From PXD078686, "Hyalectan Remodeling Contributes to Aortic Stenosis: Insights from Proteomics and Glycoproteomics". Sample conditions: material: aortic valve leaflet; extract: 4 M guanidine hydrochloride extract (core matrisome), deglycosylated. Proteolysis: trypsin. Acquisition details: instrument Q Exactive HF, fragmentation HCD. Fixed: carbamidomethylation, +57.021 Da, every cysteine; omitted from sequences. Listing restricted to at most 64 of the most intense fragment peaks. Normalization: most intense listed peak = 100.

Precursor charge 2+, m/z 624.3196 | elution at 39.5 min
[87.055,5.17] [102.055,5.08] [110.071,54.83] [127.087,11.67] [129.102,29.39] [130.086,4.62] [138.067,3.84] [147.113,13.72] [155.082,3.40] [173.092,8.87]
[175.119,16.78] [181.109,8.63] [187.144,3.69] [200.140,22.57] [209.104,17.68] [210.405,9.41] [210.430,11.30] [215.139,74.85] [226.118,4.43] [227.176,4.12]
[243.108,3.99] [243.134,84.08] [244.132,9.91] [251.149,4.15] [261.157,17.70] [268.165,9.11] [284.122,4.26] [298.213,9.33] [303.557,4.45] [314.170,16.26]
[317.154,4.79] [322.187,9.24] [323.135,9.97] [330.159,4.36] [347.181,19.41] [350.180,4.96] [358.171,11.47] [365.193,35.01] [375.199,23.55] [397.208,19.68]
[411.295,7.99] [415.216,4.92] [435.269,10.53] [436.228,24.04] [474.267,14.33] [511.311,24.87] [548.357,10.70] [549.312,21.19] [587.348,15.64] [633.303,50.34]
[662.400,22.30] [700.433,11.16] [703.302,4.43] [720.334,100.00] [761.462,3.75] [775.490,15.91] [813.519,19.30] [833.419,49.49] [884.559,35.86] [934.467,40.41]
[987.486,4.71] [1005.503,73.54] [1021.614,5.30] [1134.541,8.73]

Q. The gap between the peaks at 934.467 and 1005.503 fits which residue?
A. Observed 71.036, residue mass 71.037, matched to alanine (A).

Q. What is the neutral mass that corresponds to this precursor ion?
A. 1246.625 Da; that is (m/z − 1.00728) times 2.

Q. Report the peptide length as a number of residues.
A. It contains 11 residues.

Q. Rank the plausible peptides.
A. LEATISPETMR
Estimated probability: 99%

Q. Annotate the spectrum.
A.
mz,ion
102.06,imm E
155.08,int(AT-H2O)
173.09,int(AT)
175.12,y1
215.14,a2
243.13,b2
314.17,b3
317.15,y5++
397.21,b4-H2O
415.22,b4
633.30,y5
703.30,y6-NH3
720.33,y6
833.42,y7
934.47,y8
987.49,y9-H2O
1005.50,y9
1134.54,y10
Probably mixed in: NLHALILVNNK/2 at m/z 624.87, with y1 147.11, y2 261.16, b3 365.19, y3 375.20, b4 436.23, y4 474.27, b5 549.31, y5 587.35, b6 662.40, y6 700.43, y7 813.52, y8 884.56, y9 1021.61